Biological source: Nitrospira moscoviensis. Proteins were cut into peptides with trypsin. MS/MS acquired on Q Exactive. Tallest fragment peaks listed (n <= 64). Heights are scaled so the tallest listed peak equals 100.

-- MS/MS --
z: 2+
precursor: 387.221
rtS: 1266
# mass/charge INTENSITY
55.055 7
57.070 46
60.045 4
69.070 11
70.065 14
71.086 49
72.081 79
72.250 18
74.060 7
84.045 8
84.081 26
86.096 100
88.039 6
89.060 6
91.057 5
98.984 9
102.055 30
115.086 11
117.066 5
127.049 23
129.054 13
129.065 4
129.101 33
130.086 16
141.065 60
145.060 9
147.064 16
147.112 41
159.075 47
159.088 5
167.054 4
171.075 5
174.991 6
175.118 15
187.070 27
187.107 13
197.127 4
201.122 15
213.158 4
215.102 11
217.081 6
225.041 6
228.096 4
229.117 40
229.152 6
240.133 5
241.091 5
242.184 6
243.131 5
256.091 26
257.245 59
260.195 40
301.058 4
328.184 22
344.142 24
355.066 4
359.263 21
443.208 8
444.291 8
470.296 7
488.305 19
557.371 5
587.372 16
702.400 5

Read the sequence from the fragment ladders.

For the precursor at m/z 387.221 in charge state 2+, the neutral mass is 772.427 Da.

y series read C-terminus first; origin at water plus a proton (19.018):
y1 147.112: +128.094 = K
y2 260.195: +113.083 = L/I
y3 359.263: +99.068 = V
y4 488.305: +129.042 = E
y5 587.372: +99.067 = V
y6 702.400: +115.028 = D
Delta (MH+ - last y): 71.03 = A

The assignment is ADVEVLK, and calculation gives its mass as 772.433 Da. Telling L from I takes more than these masses.

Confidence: 99%
Ion assignments:
86.096	imm L/I
72.081	imm V
159.075	a2
147.112	y1
260.195	y2
129.101	y1-18
102.055	imm E
187.070	b2
84.081	imm K-17
344.142	int DVE
328.184	int VEV
359.263	y3
488.305	y4
587.372	y5
130.086	y1-17
443.208	int DVEV
84.045	imm E-18
470.296	y4-18
88.039	imm D
242.184	y2-18
702.400	y6